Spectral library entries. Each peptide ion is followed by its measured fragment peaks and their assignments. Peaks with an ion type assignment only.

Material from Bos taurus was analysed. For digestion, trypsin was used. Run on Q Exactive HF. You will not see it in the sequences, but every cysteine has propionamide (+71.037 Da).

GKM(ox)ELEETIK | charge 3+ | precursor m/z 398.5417
84.045 / 12.0 [imm E-H2O]
84.081 / 14.4 [imm K-NH3]
86.097 / 100.0 [imm L/I]
102.055 / 22.6 [imm E]
129.102 / 25.1 [y1-H2O]
130.086 / 14.3 [y1-NH3]
147.113 / 28.4 [y1]
186.124 / 4.8 [b2]
187.143 / 6.1 [internal TI-CO]
197.128 / 4.1 [internal TI-H2O]
215.139 / 9.3 [internal TI]
260.196 / 10.7 [y2]
277.085 / 5.4 [internal M(ox)E]
288.144 / 4.3 [b5²⁺]
361.244 / 8.8 [y3]
444.191 / 6.3 [b4-H2O]
462.201 / 15.1 [b4]
472.279 / 10.4 [y4-H2O]
490.287 / 18.8 [y4]
575.286 / 3.7 [b5]
601.318 / 15.5 [y5-H2O]
619.330 / 23.3 [y5]
Estimated probability: 99%

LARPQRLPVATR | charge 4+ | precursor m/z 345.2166
101.071 / 2.2 [imm Q]
112.087 / 3.6 [imm R-NH3]
143.118 / 6.4 [internal VA-CO]
157.134 / 2.3 [a2]
158.093 / 8.5 [y1-NH3]
171.113 / 11.4 [internal VA]
175.119 / 75.9 [y1]
272.166 / 2.5 [y5²⁺]
279.181 / 2.6 [b7³⁺]
347.205 / 13.3 [y3]
361.724 / 11.9 [b6²⁺]
398.580 / 5.5 [y10³⁺]
418.267 / 16.3 [b7²⁺]
422.258 / 100.0 [y11³⁺]
519.313 / 12.3 [y9²⁺]
543.324 / 4.6 [y5]
Estimated probability: 99%